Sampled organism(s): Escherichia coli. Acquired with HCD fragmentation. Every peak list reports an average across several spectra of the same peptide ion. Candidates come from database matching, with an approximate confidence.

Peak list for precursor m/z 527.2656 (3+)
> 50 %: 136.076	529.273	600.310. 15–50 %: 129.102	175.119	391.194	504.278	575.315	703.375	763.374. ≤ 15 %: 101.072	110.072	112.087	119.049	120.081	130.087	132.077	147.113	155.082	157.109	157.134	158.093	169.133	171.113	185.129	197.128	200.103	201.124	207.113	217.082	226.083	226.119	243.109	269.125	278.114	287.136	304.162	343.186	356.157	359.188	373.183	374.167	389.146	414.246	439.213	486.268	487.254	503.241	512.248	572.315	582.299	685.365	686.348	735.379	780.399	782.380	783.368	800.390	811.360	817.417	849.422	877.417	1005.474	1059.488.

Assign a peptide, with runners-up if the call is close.
1. RIGSDAYNQALSER (confidence 0.99)

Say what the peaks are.
175.119  y1
304.162  y2
391.194  y3
504.278  y4
575.315  y5
703.375  y6
817.417  y7
414.246  b4
529.273  b5
600.310  b6
763.374  b7
877.417  b8
439.213  b8²⁺
1005.474  b9
503.241  b9²⁺
157.109  y1-H2O
158.093  y1-NH3
287.136  y2-NH3
373.183  y3-H2O
374.167  y3-NH3
486.268  y4-H2O
487.254  y4-NH3
685.365  y6-H2O
686.348  y6-NH3
343.186  y6-H2O²⁺
800.390  y7-NH3
512.248  b5-NH3
582.299  b6-H2O
1059.488  b10-NH3
572.315  a6
735.379  a7
849.422  a8
157.134  AL-CO internal
171.113  IG internal
185.129  AL internal
200.103  QA internal
201.124  LS internal
217.082  SE internal
243.109  NQ internal
278.114  YN internal
101.072  Q immonium
112.087  R-NH3 immonium
136.076  Y immonium

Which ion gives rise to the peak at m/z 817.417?
m/z 817.417: y7, the last 7 residues (NQALSER), charge 1+.

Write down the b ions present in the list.
b4, b5, b6, b7, b8 and b9.